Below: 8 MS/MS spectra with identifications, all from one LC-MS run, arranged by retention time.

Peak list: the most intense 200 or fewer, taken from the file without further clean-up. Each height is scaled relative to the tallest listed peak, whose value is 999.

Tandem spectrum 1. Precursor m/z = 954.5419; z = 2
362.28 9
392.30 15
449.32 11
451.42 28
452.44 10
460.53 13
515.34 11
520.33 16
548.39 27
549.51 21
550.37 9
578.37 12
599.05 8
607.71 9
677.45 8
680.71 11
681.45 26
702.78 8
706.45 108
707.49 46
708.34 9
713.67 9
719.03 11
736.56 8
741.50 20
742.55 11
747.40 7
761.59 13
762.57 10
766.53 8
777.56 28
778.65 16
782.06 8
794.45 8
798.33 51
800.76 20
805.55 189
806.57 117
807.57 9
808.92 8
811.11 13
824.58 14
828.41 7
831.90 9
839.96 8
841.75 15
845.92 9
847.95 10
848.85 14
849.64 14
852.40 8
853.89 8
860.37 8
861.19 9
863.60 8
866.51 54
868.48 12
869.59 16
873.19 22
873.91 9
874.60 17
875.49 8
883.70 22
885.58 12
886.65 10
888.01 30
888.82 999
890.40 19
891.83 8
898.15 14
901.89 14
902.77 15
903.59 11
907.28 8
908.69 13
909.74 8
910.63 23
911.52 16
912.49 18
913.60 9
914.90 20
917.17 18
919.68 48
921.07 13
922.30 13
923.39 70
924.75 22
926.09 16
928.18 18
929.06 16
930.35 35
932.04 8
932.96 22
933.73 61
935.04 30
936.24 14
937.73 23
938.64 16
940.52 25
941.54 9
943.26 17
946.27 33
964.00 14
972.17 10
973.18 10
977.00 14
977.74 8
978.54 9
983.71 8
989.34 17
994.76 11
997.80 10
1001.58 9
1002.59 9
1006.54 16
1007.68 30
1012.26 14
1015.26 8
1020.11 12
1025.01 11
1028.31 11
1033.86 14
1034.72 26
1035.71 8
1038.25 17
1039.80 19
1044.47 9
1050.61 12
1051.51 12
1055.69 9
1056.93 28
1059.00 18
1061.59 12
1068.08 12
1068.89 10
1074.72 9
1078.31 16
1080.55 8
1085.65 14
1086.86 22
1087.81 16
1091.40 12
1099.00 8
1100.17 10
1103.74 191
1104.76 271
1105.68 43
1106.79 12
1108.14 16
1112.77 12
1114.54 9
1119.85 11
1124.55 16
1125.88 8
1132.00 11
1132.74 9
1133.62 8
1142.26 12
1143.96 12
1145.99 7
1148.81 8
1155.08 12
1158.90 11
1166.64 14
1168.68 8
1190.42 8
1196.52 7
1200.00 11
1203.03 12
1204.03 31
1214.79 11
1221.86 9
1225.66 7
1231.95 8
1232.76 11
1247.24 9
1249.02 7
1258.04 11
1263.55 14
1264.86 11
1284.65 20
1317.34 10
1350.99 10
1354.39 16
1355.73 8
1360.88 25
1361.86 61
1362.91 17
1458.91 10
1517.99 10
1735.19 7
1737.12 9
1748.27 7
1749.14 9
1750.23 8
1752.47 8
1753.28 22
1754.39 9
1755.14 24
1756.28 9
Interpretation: (tmtpro)-SWQVPPPAPEVQIR
Estimated confidence: high
Next best: none close
Calculated mass: 1907.0590 Da
Protein: BRISC and BRCA1-A complex member 1 (BABAM1, Q9NWV8)
Peak assignments: 1103.74 is y10, 706.45 is b3, 805.55 is b4, 777.56 is a4, 707.49 is b3 iso1, 806.57 is b4 iso1

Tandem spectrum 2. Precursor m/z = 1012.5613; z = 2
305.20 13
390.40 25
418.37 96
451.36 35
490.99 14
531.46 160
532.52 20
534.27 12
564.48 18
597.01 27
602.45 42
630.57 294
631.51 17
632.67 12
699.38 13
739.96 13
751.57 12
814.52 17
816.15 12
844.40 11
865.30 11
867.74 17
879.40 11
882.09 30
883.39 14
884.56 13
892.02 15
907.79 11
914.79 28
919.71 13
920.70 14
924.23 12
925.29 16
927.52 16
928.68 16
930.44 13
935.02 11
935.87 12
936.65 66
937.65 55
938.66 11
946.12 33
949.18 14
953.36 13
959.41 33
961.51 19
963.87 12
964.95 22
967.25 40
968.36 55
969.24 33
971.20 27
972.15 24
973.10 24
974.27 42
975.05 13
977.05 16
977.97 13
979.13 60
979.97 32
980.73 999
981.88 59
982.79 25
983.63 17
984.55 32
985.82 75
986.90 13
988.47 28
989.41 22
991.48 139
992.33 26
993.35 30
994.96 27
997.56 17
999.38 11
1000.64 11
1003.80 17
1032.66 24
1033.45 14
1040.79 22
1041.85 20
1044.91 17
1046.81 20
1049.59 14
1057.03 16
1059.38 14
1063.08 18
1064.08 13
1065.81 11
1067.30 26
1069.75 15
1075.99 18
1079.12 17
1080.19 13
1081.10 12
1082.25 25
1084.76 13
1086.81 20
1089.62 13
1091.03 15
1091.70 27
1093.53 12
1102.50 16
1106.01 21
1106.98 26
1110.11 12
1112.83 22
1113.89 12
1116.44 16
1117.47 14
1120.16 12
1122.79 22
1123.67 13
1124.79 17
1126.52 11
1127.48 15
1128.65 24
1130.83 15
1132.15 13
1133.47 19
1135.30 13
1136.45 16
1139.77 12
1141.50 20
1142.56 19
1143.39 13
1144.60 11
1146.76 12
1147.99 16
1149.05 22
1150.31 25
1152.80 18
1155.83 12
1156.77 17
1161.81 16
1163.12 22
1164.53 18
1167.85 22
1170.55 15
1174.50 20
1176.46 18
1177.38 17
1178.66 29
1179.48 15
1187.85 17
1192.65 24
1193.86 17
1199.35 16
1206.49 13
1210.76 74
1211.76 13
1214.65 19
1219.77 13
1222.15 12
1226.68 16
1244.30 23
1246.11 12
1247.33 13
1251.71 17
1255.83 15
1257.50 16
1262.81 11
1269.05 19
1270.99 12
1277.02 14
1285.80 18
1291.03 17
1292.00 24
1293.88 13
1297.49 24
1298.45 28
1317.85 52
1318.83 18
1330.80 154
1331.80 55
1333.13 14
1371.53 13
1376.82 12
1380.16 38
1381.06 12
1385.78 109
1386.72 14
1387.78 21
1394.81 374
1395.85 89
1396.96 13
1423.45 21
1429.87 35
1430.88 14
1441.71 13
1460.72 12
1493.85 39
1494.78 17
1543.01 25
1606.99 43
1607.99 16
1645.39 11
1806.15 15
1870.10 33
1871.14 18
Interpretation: (tmtpro)-LLVPSPEGM(ox)SEIYLR
Estimated confidence: very high
Next best: none close
Calculated mass: 2023.0985 Da
Protein: Fermitin family homolog 3 (FERMT3, Q86UX7)
Peak assignments: 451.36 is y3, 984.55 is y8, 1210.76 is y10, 1394.81 is y12, 1493.85 is y13, 1606.99 is y14, 418.37 is b1, 531.46 is b2, 630.57 is b3, 1040.79 is b7, 1331.80 is b10, 1192.65 is y10-H2O, 390.40 is a1, 532.52 is b2 iso1, 631.51 is b3 iso1, 1211.76 is y10 iso1, 1395.85 is y12 iso1, 1494.78 is y13 iso1, 1607.99 is y14 iso1

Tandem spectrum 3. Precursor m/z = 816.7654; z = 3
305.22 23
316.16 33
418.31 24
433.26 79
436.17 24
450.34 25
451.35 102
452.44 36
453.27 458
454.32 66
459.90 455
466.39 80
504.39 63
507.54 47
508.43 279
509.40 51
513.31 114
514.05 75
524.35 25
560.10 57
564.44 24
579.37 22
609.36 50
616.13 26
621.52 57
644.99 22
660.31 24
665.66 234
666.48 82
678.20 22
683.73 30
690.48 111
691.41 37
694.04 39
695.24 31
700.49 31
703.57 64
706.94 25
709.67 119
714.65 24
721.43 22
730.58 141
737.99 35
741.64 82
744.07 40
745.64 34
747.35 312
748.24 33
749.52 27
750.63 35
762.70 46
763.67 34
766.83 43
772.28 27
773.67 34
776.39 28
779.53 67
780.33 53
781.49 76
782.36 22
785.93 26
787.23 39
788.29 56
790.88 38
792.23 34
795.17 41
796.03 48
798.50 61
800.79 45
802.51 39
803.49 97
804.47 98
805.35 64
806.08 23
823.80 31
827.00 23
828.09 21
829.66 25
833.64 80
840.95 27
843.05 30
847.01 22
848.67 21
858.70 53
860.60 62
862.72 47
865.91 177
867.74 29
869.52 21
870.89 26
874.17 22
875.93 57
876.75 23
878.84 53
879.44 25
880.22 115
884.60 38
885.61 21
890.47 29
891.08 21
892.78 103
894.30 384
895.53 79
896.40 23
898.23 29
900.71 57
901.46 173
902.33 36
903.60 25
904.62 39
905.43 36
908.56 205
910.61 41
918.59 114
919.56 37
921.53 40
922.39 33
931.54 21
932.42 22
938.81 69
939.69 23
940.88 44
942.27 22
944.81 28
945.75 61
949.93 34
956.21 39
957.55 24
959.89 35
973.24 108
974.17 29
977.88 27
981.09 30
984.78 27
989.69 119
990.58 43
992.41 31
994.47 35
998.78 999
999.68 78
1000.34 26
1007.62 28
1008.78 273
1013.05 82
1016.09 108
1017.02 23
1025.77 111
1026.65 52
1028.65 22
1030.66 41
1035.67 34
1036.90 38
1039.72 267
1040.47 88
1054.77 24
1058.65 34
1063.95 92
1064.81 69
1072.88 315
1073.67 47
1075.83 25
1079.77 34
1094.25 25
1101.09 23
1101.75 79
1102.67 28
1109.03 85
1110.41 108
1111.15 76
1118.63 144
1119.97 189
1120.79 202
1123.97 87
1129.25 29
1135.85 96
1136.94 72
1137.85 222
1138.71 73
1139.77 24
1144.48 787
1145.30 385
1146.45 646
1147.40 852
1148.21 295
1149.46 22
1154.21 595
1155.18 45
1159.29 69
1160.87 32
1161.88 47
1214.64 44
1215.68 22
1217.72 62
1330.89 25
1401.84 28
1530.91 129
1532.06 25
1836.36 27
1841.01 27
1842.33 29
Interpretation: (tmtpro)-QAWLGEEVLAEPRPDMFR
Estimated confidence: very high
Next best: none close
Calculated mass: 2447.2592 Da
Protein: Regulator of G-protein signaling 14 (RGS14, O43566)
Peak assignments: 453.27 is y3, 918.59 is y7, 459.90 is y7^2, 730.58 is y12^2, 880.22 is y15^2, 973.24 is y16^2, 1008.78 is y17^2, 433.26 is b1, 504.39 is b2, 690.48 is b3, 860.60 is b5, 1217.72 is b8, 1401.84 is b10, 1530.91 is b11, 892.78 is b13^2, 998.78 is b15^2, 1063.95 is b16^2, 1137.85 is b17^2, 804.47 is y6-NH3, 901.46 is y7-NH3, 803.49 is b4 or y6-H2O, 989.69 is b6 or b15-H2O^2, 1118.63 is y9 or b7, 454.32 is y3 iso1, 691.41 is b3 iso1, 805.35 is y6-NH3 iso1, 902.33 is y7-NH3 iso1, 919.56 is y7 iso1, 1532.06 is b11 iso1

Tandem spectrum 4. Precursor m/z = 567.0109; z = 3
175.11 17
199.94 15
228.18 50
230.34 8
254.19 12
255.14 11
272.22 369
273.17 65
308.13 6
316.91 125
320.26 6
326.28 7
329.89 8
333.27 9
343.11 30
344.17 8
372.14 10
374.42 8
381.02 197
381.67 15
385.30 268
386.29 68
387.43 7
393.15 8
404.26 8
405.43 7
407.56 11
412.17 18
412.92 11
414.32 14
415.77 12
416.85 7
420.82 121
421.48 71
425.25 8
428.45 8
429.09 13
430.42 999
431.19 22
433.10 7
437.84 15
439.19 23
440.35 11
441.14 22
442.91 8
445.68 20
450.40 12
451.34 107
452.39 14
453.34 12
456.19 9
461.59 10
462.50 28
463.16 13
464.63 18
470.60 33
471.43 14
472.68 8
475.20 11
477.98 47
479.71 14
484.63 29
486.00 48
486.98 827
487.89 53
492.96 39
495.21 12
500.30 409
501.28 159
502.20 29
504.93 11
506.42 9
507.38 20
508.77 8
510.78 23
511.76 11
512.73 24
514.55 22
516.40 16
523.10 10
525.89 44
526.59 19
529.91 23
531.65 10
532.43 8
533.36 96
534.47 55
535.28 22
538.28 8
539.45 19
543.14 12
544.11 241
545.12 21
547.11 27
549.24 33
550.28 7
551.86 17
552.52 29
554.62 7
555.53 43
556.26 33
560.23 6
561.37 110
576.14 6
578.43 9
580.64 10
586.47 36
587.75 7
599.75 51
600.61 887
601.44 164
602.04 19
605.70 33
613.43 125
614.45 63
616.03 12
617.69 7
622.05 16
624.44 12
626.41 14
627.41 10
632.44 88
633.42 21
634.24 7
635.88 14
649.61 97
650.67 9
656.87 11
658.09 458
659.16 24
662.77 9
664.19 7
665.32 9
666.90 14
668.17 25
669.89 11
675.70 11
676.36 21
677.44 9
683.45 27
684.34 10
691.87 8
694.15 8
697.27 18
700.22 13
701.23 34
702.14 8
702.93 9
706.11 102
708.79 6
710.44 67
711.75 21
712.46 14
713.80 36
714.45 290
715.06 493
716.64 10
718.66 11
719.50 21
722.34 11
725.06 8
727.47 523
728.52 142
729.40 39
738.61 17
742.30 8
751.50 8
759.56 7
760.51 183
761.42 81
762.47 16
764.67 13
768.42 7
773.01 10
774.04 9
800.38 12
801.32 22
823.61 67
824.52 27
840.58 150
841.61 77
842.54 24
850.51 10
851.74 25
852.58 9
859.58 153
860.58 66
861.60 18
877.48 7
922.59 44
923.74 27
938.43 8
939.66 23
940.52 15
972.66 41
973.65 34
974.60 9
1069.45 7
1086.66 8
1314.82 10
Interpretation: (tmtpro)-VEVQVLNIDIPR
Estimated confidence: very high
Next best: none close
Calculated mass: 1698.0001 Da
Protein: S1 RNA-binding domain-containing protein 1 (SRBD1, Q8N5C6)
Peak assignments: 272.22 is y2, 385.30 is y3, 500.30 is y4, 613.43 is y5, 727.47 is y6, 840.58 is y7, 420.82 is y7^2, 939.66 is y8, 533.36 is b2, 632.44 is b3, 316.91 is b3^2, 760.51 is b4, 381.02 is b4^2, 859.58 is b5, 430.42 is b5^2, 972.66 is b6, 486.98 is b6^2, 544.11 is b7^2, 600.61 is b8^2, 658.09 is b9^2, 714.45 is b10^2, 710.44 is y6-NH3, 922.59 is y8-NH3, 561.37 is precursor-H2O^3, 386.29 is y3 iso1, 501.28 is y4 iso1, 633.42 is b3 iso1, 728.52 is y6 iso1, 761.42 is b4 iso1, 860.58 is b5 iso1, 923.74 is y8-NH3 iso1, 940.52 is y8 iso1

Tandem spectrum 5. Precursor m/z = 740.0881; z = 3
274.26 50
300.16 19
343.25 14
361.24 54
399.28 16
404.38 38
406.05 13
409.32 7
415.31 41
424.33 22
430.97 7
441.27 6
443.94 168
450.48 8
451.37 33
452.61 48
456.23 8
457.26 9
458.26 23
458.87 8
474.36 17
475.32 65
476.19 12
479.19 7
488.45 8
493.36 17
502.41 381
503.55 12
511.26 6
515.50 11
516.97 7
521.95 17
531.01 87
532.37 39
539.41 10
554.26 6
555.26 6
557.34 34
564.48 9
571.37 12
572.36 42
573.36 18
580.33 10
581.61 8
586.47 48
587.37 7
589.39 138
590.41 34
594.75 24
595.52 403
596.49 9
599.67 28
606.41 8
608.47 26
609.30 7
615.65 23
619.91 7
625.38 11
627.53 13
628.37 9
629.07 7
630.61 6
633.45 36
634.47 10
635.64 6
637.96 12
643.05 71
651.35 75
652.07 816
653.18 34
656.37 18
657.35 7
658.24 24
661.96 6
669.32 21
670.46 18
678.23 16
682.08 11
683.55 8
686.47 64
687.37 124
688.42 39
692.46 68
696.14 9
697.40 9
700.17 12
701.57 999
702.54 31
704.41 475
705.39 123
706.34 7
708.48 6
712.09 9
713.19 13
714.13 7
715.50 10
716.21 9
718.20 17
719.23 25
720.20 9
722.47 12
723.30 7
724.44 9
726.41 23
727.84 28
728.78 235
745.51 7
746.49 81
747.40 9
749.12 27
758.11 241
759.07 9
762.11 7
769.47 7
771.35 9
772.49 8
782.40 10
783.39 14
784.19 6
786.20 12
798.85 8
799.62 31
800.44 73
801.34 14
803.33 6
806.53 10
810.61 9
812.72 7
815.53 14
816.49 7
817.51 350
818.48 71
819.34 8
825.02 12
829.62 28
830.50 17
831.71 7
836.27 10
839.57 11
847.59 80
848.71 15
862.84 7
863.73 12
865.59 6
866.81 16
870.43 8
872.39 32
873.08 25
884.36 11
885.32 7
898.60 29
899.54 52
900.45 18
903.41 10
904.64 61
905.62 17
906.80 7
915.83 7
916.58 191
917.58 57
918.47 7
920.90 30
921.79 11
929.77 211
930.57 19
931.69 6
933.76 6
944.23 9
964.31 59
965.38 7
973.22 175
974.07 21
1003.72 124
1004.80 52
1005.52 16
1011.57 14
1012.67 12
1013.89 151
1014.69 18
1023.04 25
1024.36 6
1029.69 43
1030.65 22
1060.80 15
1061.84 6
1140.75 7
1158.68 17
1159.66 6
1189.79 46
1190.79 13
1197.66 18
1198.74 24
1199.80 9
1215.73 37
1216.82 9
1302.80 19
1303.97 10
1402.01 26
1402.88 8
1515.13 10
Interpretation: (tmtpro)-VGATLTGVGELVLDNNSVR
Estimated confidence: very high
Next best: none close
Calculated mass: 2217.2290 Da
Protein: Mitochondrial ubiquitin ligase activator of NFKB 1 (MUL1, Q969V5)
Peak assignments: 274.26 is y2, 361.24 is y3, 475.32 is y4, 589.39 is y5, 704.41 is y6, 817.51 is y7, 916.58 is y8, 1029.69 is y9, 1215.73 is y11, 608.47 is y11^2, 404.38 is b1, 532.37 is b3, 633.45 is b4, 746.49 is b5, 847.59 is b6, 904.64 is b7, 1003.72 is b8, 502.41 is b8^2, 531.01 is b9^2, 1189.79 is b10, 595.52 is b10^2, 652.07 is b11^2, 1402.01 is b12, 701.57 is b12^2, 758.11 is b13^2, 929.77 is b16^2, 973.22 is b17^2, 572.36 is y5-NH3, 687.37 is y6-NH3, 800.44 is y7-NH3, 898.60 is y8-H2O, 829.62 is b6-H2O, 586.47 is b10-H2O^2, 692.46 is b12-H2O^2, 749.12 is b13-H2O^2, 1013.89 is b18-H2O^2, 476.19 is y4 iso1, 573.36 is y5-NH3 iso1, 590.41 is y5 iso1, 634.47 is b4 iso1, 688.42 is y6-NH3 iso1, 705.39 is y6 iso1, 747.40 is b5 iso1, 801.34 is y7-NH3 iso1, 818.48 is y7 iso1, 830.50 is b6-H2O iso1, 848.71 is b6 iso1, 905.62 is b7 iso1, 917.58 is y8 iso1, 1004.80 is b8 iso1, 1030.65 is y9 iso1, 1190.79 is b10 iso1, 1216.82 is y11 iso1, 1402.88 is b12 iso1

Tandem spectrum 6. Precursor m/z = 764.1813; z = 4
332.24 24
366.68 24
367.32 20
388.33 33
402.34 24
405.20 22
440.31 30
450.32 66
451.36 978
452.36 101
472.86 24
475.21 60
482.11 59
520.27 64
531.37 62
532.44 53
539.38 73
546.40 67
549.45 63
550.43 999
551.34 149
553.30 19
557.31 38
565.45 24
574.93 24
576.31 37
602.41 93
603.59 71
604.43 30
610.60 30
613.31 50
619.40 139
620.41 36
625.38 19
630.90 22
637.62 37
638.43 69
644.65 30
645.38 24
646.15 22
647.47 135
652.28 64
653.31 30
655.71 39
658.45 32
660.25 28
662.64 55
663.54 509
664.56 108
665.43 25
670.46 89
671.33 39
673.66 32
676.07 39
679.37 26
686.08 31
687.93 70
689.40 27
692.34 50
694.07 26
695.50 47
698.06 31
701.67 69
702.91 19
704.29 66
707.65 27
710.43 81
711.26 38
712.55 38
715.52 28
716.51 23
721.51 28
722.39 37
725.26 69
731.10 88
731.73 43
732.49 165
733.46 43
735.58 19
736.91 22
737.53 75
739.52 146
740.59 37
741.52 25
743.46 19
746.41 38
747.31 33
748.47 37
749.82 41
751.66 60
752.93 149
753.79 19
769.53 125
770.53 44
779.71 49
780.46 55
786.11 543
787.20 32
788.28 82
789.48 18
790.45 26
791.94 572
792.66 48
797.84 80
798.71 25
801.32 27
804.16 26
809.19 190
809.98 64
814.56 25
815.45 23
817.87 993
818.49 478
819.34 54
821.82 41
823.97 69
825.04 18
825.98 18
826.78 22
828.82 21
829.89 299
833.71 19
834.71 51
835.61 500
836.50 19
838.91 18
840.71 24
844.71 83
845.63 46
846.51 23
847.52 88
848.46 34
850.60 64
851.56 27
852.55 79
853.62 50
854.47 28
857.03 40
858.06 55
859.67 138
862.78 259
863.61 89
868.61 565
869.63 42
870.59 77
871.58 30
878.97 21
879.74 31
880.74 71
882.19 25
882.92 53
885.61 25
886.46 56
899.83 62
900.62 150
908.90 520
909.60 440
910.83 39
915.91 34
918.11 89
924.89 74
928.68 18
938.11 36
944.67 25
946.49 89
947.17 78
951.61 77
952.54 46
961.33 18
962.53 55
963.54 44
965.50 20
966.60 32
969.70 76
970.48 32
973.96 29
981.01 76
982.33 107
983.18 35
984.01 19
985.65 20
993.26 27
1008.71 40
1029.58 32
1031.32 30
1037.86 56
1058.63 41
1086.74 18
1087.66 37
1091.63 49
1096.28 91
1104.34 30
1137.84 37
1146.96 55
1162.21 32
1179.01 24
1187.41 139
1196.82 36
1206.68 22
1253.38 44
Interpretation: (tmtpro)-SQVLDDEDSNNITVGSLVTVLVK(tmtpro)
Estimated confidence: very high
Next best: none close
Calculated mass: 3052.6789 Da
Protein: Translocation protein SEC63 homolog (SEC63, Q9UGP8)
Peak assignments: 451.36 is y1, 550.43 is y2, 663.54 is y3, 863.61 is y5, 710.43 is y11^2, 982.33 is y16^2, 619.40 is b3, 732.49 is b4, 847.52 is b5, 962.53 is b6, 1091.63 is b7, 1206.68 is b8, 647.47 is b9^2, 817.87 is b12^2, 868.61 is b13^2, 918.11 is b14^2, 946.49 is b15^2, 1096.28 is b18^2, 602.41 is b3-NH3, 809.19 is b12-H2O^2, 859.67 is b13-H2O^2, 908.90 is b14-H2O^2, 1187.41 is b20-H2O^2, 452.36 is y1 iso1, 551.34 is y2 iso1, 620.41 is b3 iso1, 664.56 is y3 iso1, 733.46 is b4 iso1, 848.46 is b5 iso1

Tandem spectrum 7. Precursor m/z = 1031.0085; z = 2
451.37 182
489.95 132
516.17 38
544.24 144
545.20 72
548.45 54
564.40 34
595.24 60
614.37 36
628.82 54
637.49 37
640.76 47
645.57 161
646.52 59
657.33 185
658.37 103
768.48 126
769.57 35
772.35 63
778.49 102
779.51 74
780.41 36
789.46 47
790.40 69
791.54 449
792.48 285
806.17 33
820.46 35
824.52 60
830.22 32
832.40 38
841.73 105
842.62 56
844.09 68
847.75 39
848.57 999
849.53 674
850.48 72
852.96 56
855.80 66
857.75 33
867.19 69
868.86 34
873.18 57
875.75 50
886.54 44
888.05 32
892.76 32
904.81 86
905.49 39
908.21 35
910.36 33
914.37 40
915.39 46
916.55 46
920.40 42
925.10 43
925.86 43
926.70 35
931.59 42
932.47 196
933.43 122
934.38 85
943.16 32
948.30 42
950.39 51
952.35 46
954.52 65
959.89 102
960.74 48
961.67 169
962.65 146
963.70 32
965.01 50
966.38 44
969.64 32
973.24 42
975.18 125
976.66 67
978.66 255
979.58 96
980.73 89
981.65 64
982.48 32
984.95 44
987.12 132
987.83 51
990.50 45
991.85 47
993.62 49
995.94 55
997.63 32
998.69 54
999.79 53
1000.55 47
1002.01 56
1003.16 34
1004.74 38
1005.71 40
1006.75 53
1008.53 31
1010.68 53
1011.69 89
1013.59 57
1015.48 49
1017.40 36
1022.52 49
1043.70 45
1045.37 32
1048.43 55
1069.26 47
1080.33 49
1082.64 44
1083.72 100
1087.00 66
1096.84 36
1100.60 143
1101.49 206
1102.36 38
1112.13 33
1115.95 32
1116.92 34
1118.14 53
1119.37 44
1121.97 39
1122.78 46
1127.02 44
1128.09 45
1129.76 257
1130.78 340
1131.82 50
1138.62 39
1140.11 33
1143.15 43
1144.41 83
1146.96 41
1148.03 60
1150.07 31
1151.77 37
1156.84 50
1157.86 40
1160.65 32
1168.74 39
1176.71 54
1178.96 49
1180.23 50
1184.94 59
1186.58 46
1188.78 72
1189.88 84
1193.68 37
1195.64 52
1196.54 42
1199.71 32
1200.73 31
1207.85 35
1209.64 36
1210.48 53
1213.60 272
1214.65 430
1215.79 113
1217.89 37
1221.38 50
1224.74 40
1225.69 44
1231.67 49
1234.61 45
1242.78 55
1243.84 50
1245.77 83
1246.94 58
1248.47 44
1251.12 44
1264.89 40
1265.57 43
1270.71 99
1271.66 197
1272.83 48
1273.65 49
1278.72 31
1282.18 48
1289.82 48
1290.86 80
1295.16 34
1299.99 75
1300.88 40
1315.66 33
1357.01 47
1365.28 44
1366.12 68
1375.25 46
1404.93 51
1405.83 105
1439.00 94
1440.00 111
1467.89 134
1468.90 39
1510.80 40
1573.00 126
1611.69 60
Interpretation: (ac)-AEDWLDC(cam)PALGPGWK(tmtpro)
Estimated confidence: high
Next best: none close
Calculated mass: 2059.9998 Da
Protein: Methyl-CpG-binding domain protein 1 (MBD1, Q9UIS9)
Peak assignments: 451.37 is y1, 637.49 is y2, 791.54 is y4, 848.57 is y5, 961.67 is y6, 1129.76 is y8, 1289.82 is y9, 645.57 is y9^2, 544.24 is b4, 657.33 is b5, 772.35 is b6, 932.47 is b7, 1100.60 is b9, 1213.60 is b10, 1270.71 is b11, 914.37 is b7-H2O, 658.37 is b5 iso1, 792.48 is y4 iso1, 849.53 is y5 iso1, 933.43 is b7 iso1

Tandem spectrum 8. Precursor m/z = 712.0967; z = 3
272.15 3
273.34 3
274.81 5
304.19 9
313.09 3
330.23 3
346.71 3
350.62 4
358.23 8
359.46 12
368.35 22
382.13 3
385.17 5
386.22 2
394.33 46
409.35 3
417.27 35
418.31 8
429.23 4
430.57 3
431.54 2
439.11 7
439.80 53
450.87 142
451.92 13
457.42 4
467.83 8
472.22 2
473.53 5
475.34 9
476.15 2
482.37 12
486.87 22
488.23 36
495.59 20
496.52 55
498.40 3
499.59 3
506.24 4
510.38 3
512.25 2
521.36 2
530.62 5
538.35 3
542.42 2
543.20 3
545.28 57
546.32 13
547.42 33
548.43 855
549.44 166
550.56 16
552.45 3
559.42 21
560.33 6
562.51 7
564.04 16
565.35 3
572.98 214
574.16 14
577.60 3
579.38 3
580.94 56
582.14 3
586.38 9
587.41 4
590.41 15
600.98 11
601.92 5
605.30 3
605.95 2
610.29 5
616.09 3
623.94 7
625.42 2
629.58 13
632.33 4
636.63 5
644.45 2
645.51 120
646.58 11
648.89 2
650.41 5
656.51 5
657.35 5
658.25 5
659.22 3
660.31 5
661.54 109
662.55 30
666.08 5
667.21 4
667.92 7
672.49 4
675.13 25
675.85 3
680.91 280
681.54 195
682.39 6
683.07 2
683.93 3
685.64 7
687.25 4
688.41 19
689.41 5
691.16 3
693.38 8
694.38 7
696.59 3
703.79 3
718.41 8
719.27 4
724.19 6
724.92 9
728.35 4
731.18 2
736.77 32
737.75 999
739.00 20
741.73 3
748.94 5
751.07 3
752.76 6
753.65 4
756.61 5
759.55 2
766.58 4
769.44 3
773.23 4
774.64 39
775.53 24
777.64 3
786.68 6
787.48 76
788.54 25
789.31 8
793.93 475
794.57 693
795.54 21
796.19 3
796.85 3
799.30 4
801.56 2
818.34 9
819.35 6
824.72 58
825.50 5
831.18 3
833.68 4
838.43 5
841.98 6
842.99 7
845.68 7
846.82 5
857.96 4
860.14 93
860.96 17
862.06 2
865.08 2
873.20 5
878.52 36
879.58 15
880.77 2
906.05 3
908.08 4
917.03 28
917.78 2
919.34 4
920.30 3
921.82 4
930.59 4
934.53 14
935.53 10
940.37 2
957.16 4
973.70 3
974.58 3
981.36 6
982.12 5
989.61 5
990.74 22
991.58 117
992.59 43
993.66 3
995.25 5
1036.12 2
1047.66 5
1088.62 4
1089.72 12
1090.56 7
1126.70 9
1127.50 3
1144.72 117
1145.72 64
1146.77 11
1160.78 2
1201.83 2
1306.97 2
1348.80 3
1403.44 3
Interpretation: (tmtpro)-DIADVTAVAEAILPK(tmtpro)
Estimated confidence: very high
Next best: none close
Calculated mass: 2133.2542 Da
Protein: E1A-binding protein p400 (EP400, Q96L91)
Peak assignments: 548.43 is y2, 661.54 is y3, 774.64 is y4, 1144.72 is y8, 572.98 is y8^2, 990.74 is b7, 545.28 is b8^2, 580.94 is b9^2, 645.51 is b10^2, 680.91 is b11^2, 737.75 is b12^2, 793.93 is b13^2, 486.87 is b7-H2O^2, 549.44 is y2 iso1, 662.55 is y3 iso1, 775.53 is y4 iso1, 1145.72 is y8 iso1

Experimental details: The sample was taken from Homo sapiens. Human cancer cells treated with alkynylated stereoprobes; labelled proteins enriched and analysed by multiplexed chemoproteomic LC-MS/MS on Orbitrap Fusion/Eclipse. Sample conditions: strain: Ramos; material: cells. Peptides were generated by digestion with trypsin. Fragmentation type: CID. Low-resolution MS/MS; allow 0.5 m/z on fragment masses.